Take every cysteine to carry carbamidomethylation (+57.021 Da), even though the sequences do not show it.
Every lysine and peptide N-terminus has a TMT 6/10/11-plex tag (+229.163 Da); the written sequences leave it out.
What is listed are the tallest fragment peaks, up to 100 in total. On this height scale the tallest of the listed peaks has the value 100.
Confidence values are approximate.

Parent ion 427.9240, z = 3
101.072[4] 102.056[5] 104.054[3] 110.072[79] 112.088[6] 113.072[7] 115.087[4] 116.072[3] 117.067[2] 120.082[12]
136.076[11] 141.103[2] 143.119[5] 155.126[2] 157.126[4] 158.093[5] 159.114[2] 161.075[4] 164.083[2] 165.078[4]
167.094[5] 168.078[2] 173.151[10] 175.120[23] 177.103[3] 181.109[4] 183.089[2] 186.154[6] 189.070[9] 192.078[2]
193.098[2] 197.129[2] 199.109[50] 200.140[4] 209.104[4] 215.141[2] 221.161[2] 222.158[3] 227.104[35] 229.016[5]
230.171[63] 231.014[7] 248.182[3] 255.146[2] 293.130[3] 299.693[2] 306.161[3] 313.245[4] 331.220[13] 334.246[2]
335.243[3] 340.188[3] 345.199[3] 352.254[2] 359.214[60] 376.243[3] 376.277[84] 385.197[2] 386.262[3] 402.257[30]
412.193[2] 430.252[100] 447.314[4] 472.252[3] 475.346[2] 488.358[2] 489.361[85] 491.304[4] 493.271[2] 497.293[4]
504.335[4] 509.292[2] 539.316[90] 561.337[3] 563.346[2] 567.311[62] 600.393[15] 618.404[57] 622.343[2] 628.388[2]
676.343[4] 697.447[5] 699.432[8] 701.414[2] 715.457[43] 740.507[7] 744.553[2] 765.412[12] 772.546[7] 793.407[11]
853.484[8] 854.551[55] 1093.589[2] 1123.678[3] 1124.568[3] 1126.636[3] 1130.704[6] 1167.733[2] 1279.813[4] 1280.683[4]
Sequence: EAHPELK
Assignment confidence: confident
Mods: only the fixed ones
Monoisotopic mass: 1280.7494 Da
Mass error: +0.6 ppm
Explained intensity: 71%
Bonds covered: 6 of 6
From protein: Flavohemoprotein (hmp, P39662)
Taxon: Cupriavidus necator
Observed mass: 1280.750 Da
Peptide ends: one end was not made by the enzyme
Residues the ladder does not order: none
Explained peaks: 376.28 is y(1) | 489.36 is y(2) | 618.40 is y(3) | 715.46 is y(4) | 359.21 is b(1) | 430.25 is b(2) | 567.31 is b(3) | 793.41 is b(5) | 600.39 is y(3)-H2O | 697.45 is y(4)-H2O | 331.22 is a(1) | 402.26 is a(2) | 539.32 is a(3) | 765.41 is a(5) | 181.11 is internal-AH-CO | 199.11 is internal-PE-CO | 209.10 is internal-AH | 227.10 is internal-PE | 340.19 is internal-PEL | 102.06 is imm(E) | 110.07 is imm(H) | 230.17 is whole tag

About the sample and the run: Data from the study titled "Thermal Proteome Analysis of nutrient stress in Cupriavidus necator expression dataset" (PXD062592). Species: Cupriavidus necator H16. The sample: strain: H16; material: cells. Proteins were cut into peptides with trypsin. The data come from Q Exactive. Note that fragments of known charge are reported as if singly charged.